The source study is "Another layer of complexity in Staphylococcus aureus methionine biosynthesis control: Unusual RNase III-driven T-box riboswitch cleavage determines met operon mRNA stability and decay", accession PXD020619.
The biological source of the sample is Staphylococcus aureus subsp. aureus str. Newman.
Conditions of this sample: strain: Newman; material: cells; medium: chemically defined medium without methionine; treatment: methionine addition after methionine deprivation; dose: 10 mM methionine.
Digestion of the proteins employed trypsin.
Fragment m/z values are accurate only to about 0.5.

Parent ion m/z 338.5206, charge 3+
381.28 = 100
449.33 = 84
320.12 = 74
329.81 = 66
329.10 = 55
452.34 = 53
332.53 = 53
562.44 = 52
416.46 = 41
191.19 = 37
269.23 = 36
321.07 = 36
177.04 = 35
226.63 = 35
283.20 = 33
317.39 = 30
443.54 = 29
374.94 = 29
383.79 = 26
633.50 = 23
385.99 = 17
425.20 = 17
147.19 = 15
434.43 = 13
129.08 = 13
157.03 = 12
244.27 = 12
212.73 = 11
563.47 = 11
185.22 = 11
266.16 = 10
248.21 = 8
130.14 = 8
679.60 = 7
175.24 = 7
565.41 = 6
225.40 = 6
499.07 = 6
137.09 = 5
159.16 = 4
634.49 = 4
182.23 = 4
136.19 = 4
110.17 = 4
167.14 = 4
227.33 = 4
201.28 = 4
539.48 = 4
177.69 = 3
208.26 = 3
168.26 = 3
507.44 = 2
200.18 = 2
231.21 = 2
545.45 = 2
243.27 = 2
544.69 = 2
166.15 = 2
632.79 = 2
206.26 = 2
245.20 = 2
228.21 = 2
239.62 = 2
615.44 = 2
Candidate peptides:
#1 RSHALNSTK | firm
Modified residues: none | Theoretical neutral mass: 1012.5414 Da | Intensity explained: 55% | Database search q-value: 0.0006 | Organism: Staphylococcus aureus | Order not fixed by the main ion series: R1-S2
Assignments:
- imm H, 110.17
- y1+, 147.19
- b3++, 191.19
- y4++, 225.40
- b4++, 226.63
- y2-NH3+, 231.21
- b2+, 244.27
- y2+, 248.21
- b5++, 283.20
- y6++, 317.39
- p-H2O+++, 332.53
- b7-H2O++, 374.94
- b3+, 381.28
- b7++, 383.79
- y7++, 385.99
- b8++, 434.43
- y4+, 449.33
- b4+, 452.34
- y5+, 562.44
- y5+ M+1, 563.47
- b5+, 565.41
- y6-H2O+, 615.44
- y6+, 633.50
- y6+ M+1, 634.49
- b6+, 679.60